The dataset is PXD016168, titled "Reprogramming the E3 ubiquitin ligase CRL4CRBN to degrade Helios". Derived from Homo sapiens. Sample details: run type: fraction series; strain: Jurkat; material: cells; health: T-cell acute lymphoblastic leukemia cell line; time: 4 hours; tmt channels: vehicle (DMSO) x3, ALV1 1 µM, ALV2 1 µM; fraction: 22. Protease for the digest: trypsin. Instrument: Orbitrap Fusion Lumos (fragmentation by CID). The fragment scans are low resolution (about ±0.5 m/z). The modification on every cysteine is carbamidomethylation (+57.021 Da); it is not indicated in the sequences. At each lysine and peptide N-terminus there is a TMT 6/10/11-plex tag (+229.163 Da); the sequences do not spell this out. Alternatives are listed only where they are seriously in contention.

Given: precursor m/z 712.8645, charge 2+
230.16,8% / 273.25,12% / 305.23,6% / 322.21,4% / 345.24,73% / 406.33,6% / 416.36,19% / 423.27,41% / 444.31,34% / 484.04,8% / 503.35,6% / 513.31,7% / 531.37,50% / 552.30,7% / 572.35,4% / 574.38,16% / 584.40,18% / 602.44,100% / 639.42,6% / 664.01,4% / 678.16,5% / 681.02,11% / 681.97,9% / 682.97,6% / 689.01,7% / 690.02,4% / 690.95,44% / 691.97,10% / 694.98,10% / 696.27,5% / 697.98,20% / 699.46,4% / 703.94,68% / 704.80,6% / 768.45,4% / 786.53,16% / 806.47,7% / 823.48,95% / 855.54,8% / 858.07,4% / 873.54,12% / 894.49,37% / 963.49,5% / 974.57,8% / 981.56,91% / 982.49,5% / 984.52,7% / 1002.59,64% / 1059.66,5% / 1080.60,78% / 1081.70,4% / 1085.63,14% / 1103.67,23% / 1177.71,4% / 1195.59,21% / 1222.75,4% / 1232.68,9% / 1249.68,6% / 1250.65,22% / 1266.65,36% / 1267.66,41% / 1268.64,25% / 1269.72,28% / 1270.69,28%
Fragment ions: 305.23 [y2-NH3]; 322.21 [y2]; 345.24 [b1]; 406.33 [y3-NH3]; 416.36 [a2]; 423.27 [y3]; 444.31 [b2]; 503.35 [a3]; 513.31 [b3-H2O]; 531.37 [b3]; 552.30 [y4]; 574.38 [a4]; 584.40 [b4-H2O]; 602.44 [b4]; 639.42 [y5]; 699.46 [b5]; 703.94 [parent-H2O^2]; 768.45 [b6-H2O]; 786.53 [b6]; 806.47 [y7-NH3]; 823.48 [y7]; 855.54 [b7-H2O]; 873.54 [b7]; 894.49 [y8]; 963.49 [y9-H2O]; 974.57 [a8]; 981.56 [y9]; 982.49 [y9+i]; 984.52 [b8-H2O]; 1002.59 [b8]; 1080.60 [y10]; 1081.70 [y10+i]; 1085.63 [b9-H2O]; 1103.67 [b9]; 1222.75 [a10]; 1232.68 [b10-H2O]; 1250.65 [b10]
Candidate sequences:
  DVSAPSSETFR: 99%
Modifications: only the fixed ones | Molecular formula: C58[13C]4H98N15[15N]O22 | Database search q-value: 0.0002 | Protein match: Zinc finger and BTB domain-containing protein 40 (ZBTB40, Q9NUA8) | Protein positions: 128-138 | Species: Homo sapiens | Measured neutral mass: 1423.714 Da